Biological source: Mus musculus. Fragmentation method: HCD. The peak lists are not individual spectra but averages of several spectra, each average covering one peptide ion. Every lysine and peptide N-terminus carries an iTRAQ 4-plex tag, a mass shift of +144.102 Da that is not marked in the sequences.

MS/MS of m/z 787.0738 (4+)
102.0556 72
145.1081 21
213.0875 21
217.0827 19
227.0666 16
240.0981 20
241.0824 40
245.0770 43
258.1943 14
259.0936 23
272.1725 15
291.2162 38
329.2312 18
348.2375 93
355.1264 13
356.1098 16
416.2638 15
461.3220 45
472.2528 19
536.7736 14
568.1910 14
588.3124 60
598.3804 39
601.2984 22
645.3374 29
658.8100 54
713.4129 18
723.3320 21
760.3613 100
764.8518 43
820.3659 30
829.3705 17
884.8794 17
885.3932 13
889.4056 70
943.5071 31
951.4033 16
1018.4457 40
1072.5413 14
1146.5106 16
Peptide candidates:
1) LASGDGDEEQDEET[+79.9663]EDEETEDHLGK [high, 99%]
Formula: C117[13C]6H190N31[15N]2O61P
Calculated monoisotopic mass: 3144.2660 Da
Cleavages seen: 19 of 24
From protein: Probable ATP-dependent RNA helicase DDX10 (Ddx10, Q80Y44)
Protein positions: 574-598
Order not fixed by the main ion series: G4-D5, D11-T14, T19-E20
Explained peaks:
291.22 y1
348.24 y2
461.32 y3
598.38 y4
713.41 y5
943.51 y7
472.25 y7(2+)
1072.54 y8
536.77 y8(2+)
601.30 y9(2+)
658.81 y10(2+)
723.33 y11(2+)
258.19 b1
329.23 b2
416.26 b3
588.31 b5
645.34 b6
760.36 b7
889.41 b8
1018.45 b9
1146.51 b10
764.85 y12-H3PO4(2+)
829.37 y13-H3PO4(2+)
951.40 y15-H3PO4(2+)
217.08 internal DE-CO
227.07 internal DE-H2O
241.08 internal EE-H2O
245.08 internal DE
259.09 internal EE
102.06 immonium E
145.11 cleaved tag